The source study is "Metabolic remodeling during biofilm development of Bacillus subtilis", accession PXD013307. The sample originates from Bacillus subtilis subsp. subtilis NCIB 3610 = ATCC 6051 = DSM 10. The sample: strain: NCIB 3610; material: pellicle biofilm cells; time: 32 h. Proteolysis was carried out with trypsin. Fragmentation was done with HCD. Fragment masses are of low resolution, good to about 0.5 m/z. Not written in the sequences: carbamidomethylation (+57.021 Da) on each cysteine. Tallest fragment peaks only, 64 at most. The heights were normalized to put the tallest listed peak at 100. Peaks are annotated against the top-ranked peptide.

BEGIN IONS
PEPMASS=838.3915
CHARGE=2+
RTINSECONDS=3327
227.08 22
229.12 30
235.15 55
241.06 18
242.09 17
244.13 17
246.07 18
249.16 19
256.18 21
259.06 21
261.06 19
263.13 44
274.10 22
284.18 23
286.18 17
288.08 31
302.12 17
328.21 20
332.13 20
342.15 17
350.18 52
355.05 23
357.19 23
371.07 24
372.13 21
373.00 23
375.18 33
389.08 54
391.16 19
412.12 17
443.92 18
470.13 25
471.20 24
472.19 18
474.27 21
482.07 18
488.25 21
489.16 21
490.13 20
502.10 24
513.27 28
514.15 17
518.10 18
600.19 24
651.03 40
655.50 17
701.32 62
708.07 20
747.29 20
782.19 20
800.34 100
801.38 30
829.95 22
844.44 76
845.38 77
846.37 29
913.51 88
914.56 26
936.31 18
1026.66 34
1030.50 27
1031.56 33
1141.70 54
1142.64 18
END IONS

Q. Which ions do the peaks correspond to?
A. b2-H2O+ = 241.06, y2-H2O+ = 244.13, b2+ = 259.06, b3-H2O+ = 355.05, y3-H2O+ = 357.19, b3+ = 373.00, y3+ = 375.18, b4-H2O+ = 412.12, y4+ = 474.27, a5+ = 489.16, y6+ = 747.29, y7+ = 844.44, y8+ = 1030.50

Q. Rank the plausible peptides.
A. EENGSEWPWSVLSR (0.99)

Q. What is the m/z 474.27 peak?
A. For m/z 474.27, the assignment is y4+: the last 4 residues (VLSR), charge 1+.